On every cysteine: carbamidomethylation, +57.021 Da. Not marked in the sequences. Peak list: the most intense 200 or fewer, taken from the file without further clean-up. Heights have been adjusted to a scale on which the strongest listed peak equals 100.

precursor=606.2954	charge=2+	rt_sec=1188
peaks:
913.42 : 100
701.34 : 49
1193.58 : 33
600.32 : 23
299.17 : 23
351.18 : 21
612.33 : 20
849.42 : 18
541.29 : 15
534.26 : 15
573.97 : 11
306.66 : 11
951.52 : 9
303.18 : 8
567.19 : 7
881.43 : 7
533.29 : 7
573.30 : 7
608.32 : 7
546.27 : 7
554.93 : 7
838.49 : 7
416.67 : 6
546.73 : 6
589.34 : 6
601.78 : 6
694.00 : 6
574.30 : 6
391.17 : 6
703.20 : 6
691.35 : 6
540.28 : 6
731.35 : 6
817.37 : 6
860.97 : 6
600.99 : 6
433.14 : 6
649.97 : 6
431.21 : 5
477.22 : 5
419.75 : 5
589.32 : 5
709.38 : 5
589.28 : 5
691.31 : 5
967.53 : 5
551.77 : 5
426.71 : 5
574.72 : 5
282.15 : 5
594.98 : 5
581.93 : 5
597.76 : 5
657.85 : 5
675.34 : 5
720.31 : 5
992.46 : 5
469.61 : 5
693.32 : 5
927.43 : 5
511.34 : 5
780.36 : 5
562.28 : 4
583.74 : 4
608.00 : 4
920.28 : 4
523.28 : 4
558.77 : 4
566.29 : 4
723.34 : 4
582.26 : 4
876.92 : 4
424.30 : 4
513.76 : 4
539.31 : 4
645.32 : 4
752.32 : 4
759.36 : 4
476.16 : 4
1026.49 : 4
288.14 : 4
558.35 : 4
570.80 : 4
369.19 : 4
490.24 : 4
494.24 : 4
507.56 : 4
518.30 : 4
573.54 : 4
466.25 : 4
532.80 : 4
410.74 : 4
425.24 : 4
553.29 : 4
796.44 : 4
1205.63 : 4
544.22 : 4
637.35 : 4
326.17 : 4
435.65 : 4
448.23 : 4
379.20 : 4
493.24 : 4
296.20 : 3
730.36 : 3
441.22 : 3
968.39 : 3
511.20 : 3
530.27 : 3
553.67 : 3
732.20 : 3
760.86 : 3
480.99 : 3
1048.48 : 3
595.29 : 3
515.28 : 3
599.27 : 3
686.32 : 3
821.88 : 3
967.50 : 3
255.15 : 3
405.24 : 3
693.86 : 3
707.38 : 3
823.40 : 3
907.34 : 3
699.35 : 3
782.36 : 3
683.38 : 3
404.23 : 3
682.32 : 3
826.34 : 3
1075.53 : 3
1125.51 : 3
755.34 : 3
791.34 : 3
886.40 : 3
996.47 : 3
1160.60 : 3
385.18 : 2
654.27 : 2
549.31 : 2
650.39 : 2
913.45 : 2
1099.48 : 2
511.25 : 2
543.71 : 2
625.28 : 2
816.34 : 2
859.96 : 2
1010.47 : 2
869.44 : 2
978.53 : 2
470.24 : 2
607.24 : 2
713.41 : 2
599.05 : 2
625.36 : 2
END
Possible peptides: {"QGLPDPAM[Oxidation]NPR": "90%"}
Theoretical neutral mass: 1210.5765 Da; Share of listed intensity explained: 25%; Backbone bonds with an ion: 4 of 10; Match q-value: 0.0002; Taxon: Brucella abortus; Residues the ladder does not order: Q1-G2, P4-D5, A7-R11
Peak labels: {"255.15": "y2-NH3+", "282.15": "b3-NH3+", "299.17": "b3+", "326.17": "int(LPD)", "351.18": "y6++", "369.19": "y3-NH3+", "379.20": "b4-NH3+", "493.24": "b5-H2O+", "511.25": "b5+", "513.76": "y9++", "608.32": "b6+", "637.35": "y6-CH4SO+", "701.34": "y6+", "913.42": "y8+", "1026.49": "y9+"}
Likely also present: VKLENEHEIIAHTAGR, 3+, precursor 606.33. Ions: y4+ 404.23, y5+ 541.29, y6+ 612.33, y8+ 838.49, y9+ 967.53

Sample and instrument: The sample under study is from Brucella abortus. Sample conditions: material: cell lysate; extract: Strep-tag affinity pull-down of MpcA (MagStrep XT beads). The proteins had been digested by trypsin. The instrument was timsTOF Pro.